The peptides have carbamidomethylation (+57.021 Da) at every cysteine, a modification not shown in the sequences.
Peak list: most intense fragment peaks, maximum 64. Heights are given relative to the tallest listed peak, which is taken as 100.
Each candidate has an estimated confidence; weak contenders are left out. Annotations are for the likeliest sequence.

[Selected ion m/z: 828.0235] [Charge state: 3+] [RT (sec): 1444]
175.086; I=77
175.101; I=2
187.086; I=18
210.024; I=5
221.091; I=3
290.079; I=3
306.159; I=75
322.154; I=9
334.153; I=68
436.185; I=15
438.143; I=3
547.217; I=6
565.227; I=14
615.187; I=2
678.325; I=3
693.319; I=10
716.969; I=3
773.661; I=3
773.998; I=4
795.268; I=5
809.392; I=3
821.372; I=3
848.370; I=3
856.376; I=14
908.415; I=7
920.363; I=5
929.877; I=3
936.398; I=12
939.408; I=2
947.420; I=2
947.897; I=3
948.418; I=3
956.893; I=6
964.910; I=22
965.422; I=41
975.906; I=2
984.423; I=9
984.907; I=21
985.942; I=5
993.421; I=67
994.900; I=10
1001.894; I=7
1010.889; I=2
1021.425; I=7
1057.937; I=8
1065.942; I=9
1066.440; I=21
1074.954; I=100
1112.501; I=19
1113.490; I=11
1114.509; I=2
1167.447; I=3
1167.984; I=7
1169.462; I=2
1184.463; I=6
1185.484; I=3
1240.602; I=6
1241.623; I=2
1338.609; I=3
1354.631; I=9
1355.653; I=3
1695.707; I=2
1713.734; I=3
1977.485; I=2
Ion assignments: 221.091 = internal-YG, 290.079 = internal-EC, 306.159 = a2, 334.153 = b2, 436.185 = y3, 438.143 = internal-YGGC, 547.217 = y4-H2O, 565.227 = y4, 693.319 = y5, 716.969 = y19³⁺, 821.372 = y6, 856.376 = y15²⁺, 908.415 = y7, 936.398 = y16²⁺, 947.420 = y8-H2O, 948.418 = y8-NH3, 964.910 = y17²⁺, 965.422 = y8, 984.423 = y18-H2O²⁺, 984.907 = y18-NH3²⁺, 993.421 = y18²⁺, 1065.942 = y19-H2O²⁺, 1066.440 = y19-NH3²⁺, 1074.954 = y19²⁺, 1112.501 = y9, 1167.984 = y20²⁺, 1240.602 = y10, 1354.631 = y11
Peptide matches:
* FWYGGCGGNENKFGSQKECEK | secure, 99%
Molecular formula: C107H152N30O35S2 | Error: +0.4 ppm | Matched intensity: 71% | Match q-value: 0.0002 | Protein's organism: Homo sapiens | Residues whose order the peaks leave open: G7-E10, C19-K21

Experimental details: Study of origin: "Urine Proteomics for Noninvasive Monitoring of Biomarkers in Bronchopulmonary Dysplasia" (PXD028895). Source species: Homo sapiens. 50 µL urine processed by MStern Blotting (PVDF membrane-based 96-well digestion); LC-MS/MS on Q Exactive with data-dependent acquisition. Experimental condition: material: urine; time: within 72 hours of birth; extract: MStern Blotting tryptic digest. Protease: trypsin. Measured on Q Exactive (HCD).